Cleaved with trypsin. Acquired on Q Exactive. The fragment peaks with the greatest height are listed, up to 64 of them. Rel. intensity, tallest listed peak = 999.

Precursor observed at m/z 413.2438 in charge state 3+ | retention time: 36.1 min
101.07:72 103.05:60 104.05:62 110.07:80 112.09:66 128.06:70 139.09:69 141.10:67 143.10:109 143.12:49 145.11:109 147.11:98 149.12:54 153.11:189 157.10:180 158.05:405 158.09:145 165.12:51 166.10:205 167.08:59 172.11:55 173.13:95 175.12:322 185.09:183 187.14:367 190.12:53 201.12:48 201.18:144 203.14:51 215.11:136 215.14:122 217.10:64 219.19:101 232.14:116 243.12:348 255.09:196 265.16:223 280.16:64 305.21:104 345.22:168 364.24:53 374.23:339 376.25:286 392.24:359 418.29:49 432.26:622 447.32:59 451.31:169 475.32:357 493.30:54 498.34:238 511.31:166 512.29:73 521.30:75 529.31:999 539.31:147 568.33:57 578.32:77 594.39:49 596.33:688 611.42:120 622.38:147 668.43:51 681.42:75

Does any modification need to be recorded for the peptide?
Reportable modification: yes; an iTRAQ 8-plex tag on the N-terminus.

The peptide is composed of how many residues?
9 residues long.

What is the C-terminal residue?
R, that is, arginine.

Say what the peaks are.
112.09 is immonium R-17, 157.10 is internal-PS-28, 158.09 is y1-17, 167.08 is internal-PS-18, 173.13 is internal-SI-28, 175.12 is y1, 185.09 is internal-PS, 201.12 is internal-SI, 215.11 is y2-17, 232.14 is y2, 265.16 is y5^2, 305.21 is intact tag, 345.22 is y3, 364.24 is a1, 392.24 is b1, 432.26 is y4, 511.31 is a2, 512.29 is y5-17, 521.30 is b2-18, 529.31 is y5, 539.31 is b2, 568.33 is a3, 578.32 is b3-18, 596.33 is b3

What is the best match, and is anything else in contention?
1) [iTRAQ8plex]-SFGLPSIGR (0.99)

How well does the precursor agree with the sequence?
From the calculated m/z, 413.2451, an error of -3.0 ppm follows.

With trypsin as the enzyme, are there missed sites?
No missed cleavages.

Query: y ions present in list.
y1, y2, y3, y4 and y5.